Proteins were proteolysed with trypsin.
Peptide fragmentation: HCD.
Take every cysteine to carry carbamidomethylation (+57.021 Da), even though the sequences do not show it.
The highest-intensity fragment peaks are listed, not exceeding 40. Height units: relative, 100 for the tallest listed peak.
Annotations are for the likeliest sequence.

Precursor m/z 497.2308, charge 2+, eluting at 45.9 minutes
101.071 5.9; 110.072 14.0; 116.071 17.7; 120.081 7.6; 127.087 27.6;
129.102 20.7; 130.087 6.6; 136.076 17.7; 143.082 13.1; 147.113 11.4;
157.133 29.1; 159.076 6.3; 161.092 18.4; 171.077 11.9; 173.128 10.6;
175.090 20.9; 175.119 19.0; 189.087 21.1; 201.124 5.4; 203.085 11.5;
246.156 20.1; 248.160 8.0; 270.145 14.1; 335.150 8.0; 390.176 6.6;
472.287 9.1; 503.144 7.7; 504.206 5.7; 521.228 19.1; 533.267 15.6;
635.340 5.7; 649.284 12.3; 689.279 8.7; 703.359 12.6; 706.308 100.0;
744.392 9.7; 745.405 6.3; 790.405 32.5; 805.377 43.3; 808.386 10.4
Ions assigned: 101.071 immonium Q, 161.092 a2+, 171.077 b2-H2O+, 173.128 int(TV-CO), 175.119 y1+, 189.087 b2+, 201.124 int(TV), 270.145 b3-H2O+, 335.150 y2+, 504.206 y3-NH3+, 521.228 y3+, 649.284 y4+, 689.279 y5-NH3+, 706.308 y5+, 805.377 y6+
Ranked matches:
* STVGQWCR: 0.99
Elemental formula: C41H64N14O13S; Share of listed intensity explained: 47%; Specificity: one end was not made by the enzyme